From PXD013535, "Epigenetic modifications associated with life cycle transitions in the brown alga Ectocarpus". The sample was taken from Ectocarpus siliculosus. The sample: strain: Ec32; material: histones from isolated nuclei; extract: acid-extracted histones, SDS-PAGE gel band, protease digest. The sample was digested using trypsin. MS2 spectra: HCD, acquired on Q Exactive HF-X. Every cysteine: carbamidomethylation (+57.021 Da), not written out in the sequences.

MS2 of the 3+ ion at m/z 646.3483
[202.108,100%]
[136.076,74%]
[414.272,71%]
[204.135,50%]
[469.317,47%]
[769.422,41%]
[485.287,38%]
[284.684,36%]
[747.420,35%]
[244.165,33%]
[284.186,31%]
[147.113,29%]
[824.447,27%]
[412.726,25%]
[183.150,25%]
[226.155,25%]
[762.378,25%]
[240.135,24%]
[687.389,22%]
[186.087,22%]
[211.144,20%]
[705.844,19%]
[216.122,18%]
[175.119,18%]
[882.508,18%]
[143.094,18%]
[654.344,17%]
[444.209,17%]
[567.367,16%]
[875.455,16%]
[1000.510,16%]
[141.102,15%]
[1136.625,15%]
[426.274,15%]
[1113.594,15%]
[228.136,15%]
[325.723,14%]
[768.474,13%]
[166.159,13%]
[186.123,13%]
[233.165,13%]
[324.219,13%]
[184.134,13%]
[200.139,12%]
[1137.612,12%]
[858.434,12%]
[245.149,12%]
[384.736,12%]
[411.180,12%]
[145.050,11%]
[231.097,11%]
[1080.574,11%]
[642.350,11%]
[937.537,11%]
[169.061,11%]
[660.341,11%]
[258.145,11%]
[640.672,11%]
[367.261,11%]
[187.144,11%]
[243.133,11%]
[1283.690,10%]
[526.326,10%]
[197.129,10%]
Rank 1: KEGEPLFGAALHCIPLGK - 99%
PTMs: only the fixed ones
Mass error: -0.5 ppm
Intensity explained: 34%
Bond coverage: 12 of 17
Protein: Rieske (2Fe-2S) domain-containing protein (Esi_0120_0020, D7FIF7)
Order not shown by the fragments: K1-E2, G3-E4, P5-L6, P15-L16
Marked peaks: y1+ (147.113), y2+ (204.135), y4+ (414.272), y6+ (687.389), y7+ (824.447), y7++ (412.726), y8+ (937.537), y11+ (1136.625), y12+ (1283.690), y12++ (642.350), y14++ (747.420), b2+ (258.145), b4+ (444.209), b6+ (654.344), b8+ (858.434), b10+ (1000.510), b11+ (1113.594), b13++ (705.844), y2-H2O+ (186.123), b2-H2O+ (240.135), precursor-NH3+++ (640.672), LHC internal (411.180)